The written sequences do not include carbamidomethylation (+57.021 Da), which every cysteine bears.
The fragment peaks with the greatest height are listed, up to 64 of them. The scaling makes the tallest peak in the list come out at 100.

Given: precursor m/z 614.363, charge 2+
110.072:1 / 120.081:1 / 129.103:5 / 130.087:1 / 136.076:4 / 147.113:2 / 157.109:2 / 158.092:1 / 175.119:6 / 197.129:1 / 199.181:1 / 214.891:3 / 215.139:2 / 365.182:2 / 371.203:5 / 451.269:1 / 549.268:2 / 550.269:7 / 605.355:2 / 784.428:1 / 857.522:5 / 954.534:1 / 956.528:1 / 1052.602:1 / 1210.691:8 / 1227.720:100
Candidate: RVDTALAGIGVR (probable, 90%)
Order not shown by the fragments: R1-D3, T4-G8, I9-G10
Fragment ions: y1-H2O 157.109, y1-NH3 158.092, y1 175.119, b3 371.203, p-H2O^2 605.355, b8 784.428, y9 857.522, b10 954.534, p 1227.720

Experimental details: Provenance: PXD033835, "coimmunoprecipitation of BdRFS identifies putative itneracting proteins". This one is from Brachypodium distachyon. Digested with trypsin. Spectrometer: Q Exactive HF. Multiply charged fragments may be listed at their singly charged m/z, since the data were charge-deconvoluted.